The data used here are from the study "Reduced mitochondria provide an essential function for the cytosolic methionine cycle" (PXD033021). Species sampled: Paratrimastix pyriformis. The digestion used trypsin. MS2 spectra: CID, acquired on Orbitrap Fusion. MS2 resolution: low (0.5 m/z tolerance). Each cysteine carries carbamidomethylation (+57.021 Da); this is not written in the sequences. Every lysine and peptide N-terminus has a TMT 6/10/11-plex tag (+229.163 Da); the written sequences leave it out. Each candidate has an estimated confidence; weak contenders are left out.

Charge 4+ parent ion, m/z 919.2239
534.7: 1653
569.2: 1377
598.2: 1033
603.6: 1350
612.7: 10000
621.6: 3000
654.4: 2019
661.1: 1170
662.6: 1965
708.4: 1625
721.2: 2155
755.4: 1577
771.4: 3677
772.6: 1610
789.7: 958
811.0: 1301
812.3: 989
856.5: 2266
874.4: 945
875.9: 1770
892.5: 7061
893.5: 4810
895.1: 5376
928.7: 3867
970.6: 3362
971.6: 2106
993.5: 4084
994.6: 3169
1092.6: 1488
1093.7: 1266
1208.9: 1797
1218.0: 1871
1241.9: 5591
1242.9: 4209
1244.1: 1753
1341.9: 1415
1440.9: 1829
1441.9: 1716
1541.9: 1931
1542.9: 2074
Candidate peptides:
* TPIITTGGPSSPPALDPSFTAAGSEVTPSPSFTTGV, probability 0.90
Modified residues: only the fixed ones
Monoisotopic mass: 3672.8613 Da
Cleavages seen: 9 of 35
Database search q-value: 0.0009
Residues the ladder does not order: T1-I4, P9-S11, P12-E25, P28-S29, P30-V36
Fragment ions: {"y9": 892.5, "b11": 1241.9, "y9 M+1": 893.5, "b11 M+1": 1242.9, "y10": 993.5, "b8": 970.6, "y10 M+1": 994.6, "b11²⁺": 621.6, "b6": 856.5, "b8 M+1": 971.6, "b4": 654.4, "y7": 708.4, "b5": 755.4, "y11": 1092.6, "y11 M+1": 1093.7, "y9-H2O": 874.4}